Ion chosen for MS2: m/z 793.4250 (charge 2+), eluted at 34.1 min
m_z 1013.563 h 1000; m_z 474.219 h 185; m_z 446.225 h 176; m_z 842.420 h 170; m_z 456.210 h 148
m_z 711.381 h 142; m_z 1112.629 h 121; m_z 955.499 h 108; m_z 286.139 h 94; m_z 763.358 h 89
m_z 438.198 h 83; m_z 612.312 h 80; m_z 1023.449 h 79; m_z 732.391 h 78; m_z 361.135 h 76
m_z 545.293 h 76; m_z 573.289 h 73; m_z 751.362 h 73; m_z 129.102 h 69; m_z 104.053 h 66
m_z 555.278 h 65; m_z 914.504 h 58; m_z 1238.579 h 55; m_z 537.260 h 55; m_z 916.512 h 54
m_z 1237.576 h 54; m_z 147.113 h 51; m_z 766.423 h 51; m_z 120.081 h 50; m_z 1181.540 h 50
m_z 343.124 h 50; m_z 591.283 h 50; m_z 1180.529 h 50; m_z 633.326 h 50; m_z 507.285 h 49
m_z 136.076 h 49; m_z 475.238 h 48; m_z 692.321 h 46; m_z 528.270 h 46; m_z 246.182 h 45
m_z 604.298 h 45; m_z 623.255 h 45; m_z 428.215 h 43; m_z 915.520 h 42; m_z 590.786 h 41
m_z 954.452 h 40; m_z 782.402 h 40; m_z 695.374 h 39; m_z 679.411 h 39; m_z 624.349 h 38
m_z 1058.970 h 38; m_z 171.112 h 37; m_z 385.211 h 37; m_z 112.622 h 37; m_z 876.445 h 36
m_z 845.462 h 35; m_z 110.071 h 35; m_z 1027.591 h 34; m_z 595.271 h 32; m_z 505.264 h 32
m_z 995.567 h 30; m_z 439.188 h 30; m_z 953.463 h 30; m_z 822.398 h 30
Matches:
- STDGLVPAIVQDAATK (99%)
Mods: none
Elemental formula: C68H116N18O25
Theoretical neutral mass: 1584.8359 Da
Intensity explained: 51%
Bonds covered: 8 of 15
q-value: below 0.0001
Observed mass: 1584.835 Da
Order not fixed by the main ion series: S1-G4, A8-I9, D12-T15
Marked peaks: 129.102: y_1-H2O+, 147.113: y_1+, 171.112: int(GL), 286.139: int(DGL), 343.124: b_4-H2O+, 361.135: b_4+, 385.211: int(DGLV), 446.225: a_5+, 456.210: b_5-H2O+, 474.219: b_5+, 505.264: y_5+, 507.285: y_10++, 545.293: a_6+, 555.278: b_6-H2O+, 573.289: b_6+, 633.326: y_6+, 732.391: y_7+, 916.512: y_9+, 1013.563: y_10+, 1112.629: y_11+
Probable co-eluting peptide: KSNPNAVMIVAPSDHWIEDENAFENDVK, 4+, precursor 793.13. Ions: 246.182: y_2+, 604.298: y_5+, 612.312: b_6+, 711.381: b_7+, 751.362: y_6+, 822.398: y_7+, 842.420: b_8+, 955.499: b_9+

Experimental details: The study covers Cellulophaga lytica and Pseudosulfitobacter pseudonitzschiae. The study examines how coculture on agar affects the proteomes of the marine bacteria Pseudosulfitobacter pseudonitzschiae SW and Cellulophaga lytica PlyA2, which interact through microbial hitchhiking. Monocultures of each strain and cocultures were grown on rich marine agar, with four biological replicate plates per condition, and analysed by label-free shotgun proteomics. Sample conditions: material: cells from agar colonies; medium: RMAR agar (1.2% agar). The peptides result from digestion with trypsin. Measured on Orbitrap Exploris 480 (HCD).